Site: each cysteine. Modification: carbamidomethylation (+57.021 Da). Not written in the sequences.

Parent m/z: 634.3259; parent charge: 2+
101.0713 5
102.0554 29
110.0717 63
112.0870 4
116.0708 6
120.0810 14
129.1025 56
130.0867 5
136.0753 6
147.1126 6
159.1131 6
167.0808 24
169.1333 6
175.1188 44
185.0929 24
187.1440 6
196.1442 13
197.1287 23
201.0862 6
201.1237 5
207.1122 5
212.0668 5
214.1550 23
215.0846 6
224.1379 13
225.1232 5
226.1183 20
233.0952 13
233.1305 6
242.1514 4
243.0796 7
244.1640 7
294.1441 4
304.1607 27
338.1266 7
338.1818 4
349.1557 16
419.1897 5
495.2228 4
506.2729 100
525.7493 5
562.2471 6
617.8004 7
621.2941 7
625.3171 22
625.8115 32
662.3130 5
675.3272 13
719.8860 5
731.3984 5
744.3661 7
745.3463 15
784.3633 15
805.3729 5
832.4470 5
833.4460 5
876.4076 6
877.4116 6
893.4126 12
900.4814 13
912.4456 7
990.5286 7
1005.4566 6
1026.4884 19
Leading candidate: QLNKYDPFSR [0.99]
Precursor mass error: +1.2 ppm | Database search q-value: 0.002 | Protein match: CCAAT/enhancer-binding protein zeta (CEBPZ, Q03701) | Species: Homo sapiens | Measured neutral mass: 1266.637 Da | Order not fixed by the main ion series: Q1-L2, P7-S9
Peaks accounted for: 175.12 y1 | 506.27 y4 | 621.29 y5 | 784.36 y6 | 912.45 y7 | 1026.49 y8 | 242.15 b2 | 224.14 b2-18 | 225.12 b2-17 | 338.18 b3-18 | 744.37 b6-18 | 745.35 b6-17 | 101.07 a1 | 214.16 a2 | 625.32 p-18^2 | 625.81 p-17^2 | 112.09 imm R-17 | 120.08 imm F | 136.08 imm Y

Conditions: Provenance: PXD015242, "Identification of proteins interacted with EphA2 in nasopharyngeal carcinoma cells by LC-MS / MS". Species sampled: Homo sapiens. The sample: strain: 5-8F nasopharyngeal carcinoma cell line; material: cell lysate; health: nasopharyngeal carcinoma; extract: anti-EphA2 co-immunoprecipitate, SDS-PAGE in-gel tryptic digest. For digestion, trypsin was used. Fragment spectra were generated by HCD and measured on Q Exactive.